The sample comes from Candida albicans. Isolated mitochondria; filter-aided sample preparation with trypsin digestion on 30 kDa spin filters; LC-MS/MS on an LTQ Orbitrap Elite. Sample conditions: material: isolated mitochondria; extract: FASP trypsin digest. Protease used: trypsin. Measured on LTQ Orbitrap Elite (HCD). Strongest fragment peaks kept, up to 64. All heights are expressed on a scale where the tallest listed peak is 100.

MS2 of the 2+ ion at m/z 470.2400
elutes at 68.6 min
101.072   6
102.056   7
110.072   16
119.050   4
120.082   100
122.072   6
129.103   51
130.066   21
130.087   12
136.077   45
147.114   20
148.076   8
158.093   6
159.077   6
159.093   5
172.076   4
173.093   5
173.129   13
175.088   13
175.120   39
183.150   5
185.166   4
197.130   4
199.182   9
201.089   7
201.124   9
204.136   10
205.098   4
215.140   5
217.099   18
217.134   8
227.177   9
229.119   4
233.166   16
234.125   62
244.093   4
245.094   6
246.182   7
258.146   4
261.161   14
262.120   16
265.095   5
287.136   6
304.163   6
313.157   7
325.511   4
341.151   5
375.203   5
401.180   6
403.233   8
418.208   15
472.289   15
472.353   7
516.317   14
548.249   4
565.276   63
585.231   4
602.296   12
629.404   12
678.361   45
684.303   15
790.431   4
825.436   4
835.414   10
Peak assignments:
y1	175.120
y2	304.163
y3	418.208
y4	565.276
y5	678.361
y6	825.436
b2	262.120
b3	375.203
y1-NH3	158.093
y2-NH3	287.136
y3-NH3	401.180
y4-NH3	548.249
b2-NH3	245.094
a2	234.125
FI-CO internal	233.166
NE internal	244.093
FI internal	261.161
immonium E	102.056
immonium F	120.082
Suggested sequence: NFIFNER, confident
Modifications: none; Formula: C43H62N12O12; Calculated monoisotopic mass: 938.4610 Da; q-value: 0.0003; Species: Candida albicans; Measured neutral mass: 938.465 Da; Residues the ladder does not order: none